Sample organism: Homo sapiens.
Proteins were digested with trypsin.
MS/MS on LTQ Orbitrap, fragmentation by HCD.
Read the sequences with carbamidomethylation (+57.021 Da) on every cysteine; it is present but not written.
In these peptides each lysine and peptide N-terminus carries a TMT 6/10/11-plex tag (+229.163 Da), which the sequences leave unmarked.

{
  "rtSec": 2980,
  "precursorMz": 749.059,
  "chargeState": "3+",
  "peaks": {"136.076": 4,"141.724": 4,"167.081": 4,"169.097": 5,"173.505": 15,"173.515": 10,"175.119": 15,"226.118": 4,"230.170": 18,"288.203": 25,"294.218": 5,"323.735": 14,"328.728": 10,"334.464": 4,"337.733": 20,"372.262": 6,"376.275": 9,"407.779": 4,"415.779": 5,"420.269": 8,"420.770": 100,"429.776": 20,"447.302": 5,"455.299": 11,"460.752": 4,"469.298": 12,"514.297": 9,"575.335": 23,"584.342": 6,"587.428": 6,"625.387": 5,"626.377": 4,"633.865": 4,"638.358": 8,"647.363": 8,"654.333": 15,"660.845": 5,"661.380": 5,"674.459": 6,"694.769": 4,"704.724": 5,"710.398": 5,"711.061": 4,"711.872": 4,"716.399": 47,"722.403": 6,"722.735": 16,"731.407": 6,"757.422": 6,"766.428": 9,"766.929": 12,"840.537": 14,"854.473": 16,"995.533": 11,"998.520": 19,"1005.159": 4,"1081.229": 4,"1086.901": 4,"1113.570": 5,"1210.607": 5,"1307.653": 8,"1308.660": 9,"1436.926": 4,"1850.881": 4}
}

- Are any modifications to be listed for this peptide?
  Affirmative: phosphorylation on S4.

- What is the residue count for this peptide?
  17 residues long.

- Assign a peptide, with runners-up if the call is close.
  - KSPS[Phospho]PPDGSPAATPEIR [98%]

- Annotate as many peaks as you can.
  169.10 is int. PA, 175.12 is y1, 230.17 is whole tag, 288.20 is y2, 294.22 is b1++, 328.73 is b2-H2O++, 337.73 is b2++, 420.77 is b4-H3PO4++, 460.75 is b4-H2O++, 469.30 is b5-H3PO4++, 514.30 is y4, 575.34 is b7-H3PO4++, 587.43 is b1, 647.36 is b9-H3PO4++, 654.33 is y13++, 674.46 is b2, 716.40 is precursor-H3PO4+++, 731.41 is b11-H3PO4++, 757.42 is y7, 766.93 is b12-H3PO4++, 840.54 is b4-H3PO4, 854.47 is y8, 998.52 is y10, 1210.61 is y12, 1307.65 is y13, 1308.66 is y13 iso1

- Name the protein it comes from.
  Myc box-dependent-interacting protein 1 (BIN1, O00499), residues 295 to 311.